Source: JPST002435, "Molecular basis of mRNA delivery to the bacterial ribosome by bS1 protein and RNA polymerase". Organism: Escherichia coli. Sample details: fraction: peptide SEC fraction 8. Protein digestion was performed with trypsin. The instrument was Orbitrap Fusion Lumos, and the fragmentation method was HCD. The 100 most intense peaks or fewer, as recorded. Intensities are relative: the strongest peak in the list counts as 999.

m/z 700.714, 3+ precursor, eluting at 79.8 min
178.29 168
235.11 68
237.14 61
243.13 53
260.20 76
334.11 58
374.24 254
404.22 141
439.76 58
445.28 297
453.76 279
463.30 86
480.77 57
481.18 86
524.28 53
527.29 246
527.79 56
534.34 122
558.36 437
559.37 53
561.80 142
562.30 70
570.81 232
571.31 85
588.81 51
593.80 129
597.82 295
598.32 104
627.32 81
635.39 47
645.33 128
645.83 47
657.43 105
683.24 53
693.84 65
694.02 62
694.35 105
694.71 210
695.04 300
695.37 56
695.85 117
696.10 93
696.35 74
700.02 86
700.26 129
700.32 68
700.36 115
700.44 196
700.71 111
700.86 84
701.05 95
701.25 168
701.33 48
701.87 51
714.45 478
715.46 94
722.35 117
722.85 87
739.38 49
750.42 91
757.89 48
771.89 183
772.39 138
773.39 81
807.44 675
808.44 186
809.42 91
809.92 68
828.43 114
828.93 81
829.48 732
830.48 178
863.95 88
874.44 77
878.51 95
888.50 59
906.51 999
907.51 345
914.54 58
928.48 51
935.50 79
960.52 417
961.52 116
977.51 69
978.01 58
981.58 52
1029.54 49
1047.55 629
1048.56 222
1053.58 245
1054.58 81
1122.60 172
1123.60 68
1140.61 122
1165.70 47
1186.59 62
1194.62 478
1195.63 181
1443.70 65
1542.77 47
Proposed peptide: HVLIATDGVFSMDGVIANLK (prob. 99%)
Modified residues: none; Monoisotopic mass: 2099.1085 Da; Explained intensity: 81%; Bond coverage: 17 of 19; Protein match: 2-amino-3-ketobutyrate coenzyme A ligase (kbl, P0AB78); Protein positions: 175-194; Measured neutral mass: 2099.120 Da; Residues whose order the peaks leave open: H1-V2
Assigned peaks:
m/z 235.11: int(FS)
m/z 237.14: b2
m/z 260.20: y2
m/z 334.11: int(SMD)
m/z 374.24: y3
m/z 404.22: b8^2
m/z 445.28: y4
m/z 453.76: b9^2
m/z 463.30: b4
m/z 480.77: y9^2
m/z 481.18: int(FSMD)
m/z 524.28: y10^2
m/z 527.29: b10^2
m/z 527.79: b10^2 iso1
m/z 534.34: b5
m/z 558.36: y5
m/z 559.37: y5 iso1
m/z 561.80: b11-H2O^2
m/z 562.30: b11-H2O^2 iso1
m/z 570.81: b11^2
m/z 571.31: b11^2 iso1
m/z 588.81: y11-H2O^2
m/z 597.82: y11^2
m/z 598.32: y11^2 iso1
m/z 627.32: b12-H2O^2
m/z 635.39: b6
m/z 657.43: y6
m/z 693.84: b13^2
m/z 694.71: prec-H2O^3
m/z 695.04: prec-NH3^3
m/z 695.37: prec-NH3^3 iso1
m/z 700.71: prec^3
m/z 701.05: prec^3 iso1
m/z 714.45: y7
m/z 715.46: y7 iso1
m/z 722.35: b14^2
m/z 722.85: b14^2 iso1
m/z 750.42: b7
m/z 771.89: b15^2
m/z 772.39: b15^2 iso1
m/z 807.44: b8
m/z 808.44: b8 iso1
m/z 828.43: b16^2
m/z 828.93: b16^2 iso1
m/z 829.48: y8
m/z 830.48: y8 iso1
m/z 863.95: b17^2
m/z 878.51: a9
m/z 888.50: b9-H2O
m/z 906.51: b9
m/z 907.51: b9 iso1
m/z 960.52: y9
m/z 961.52: y9 iso1
m/z 977.51: b19^2
m/z 978.01: b19^2 iso1
m/z 1029.54: y10-H2O
m/z 1047.55: y10
m/z 1048.56: y10 iso1
m/z 1053.58: b10
m/z 1054.58: b10 iso1
m/z 1122.60: b11-H2O
m/z 1123.60: b11-H2O iso1
m/z 1140.61: b11
m/z 1194.62: y11
m/z 1195.63: y11 iso1
m/z 1443.70: b14
m/z 1542.77: b15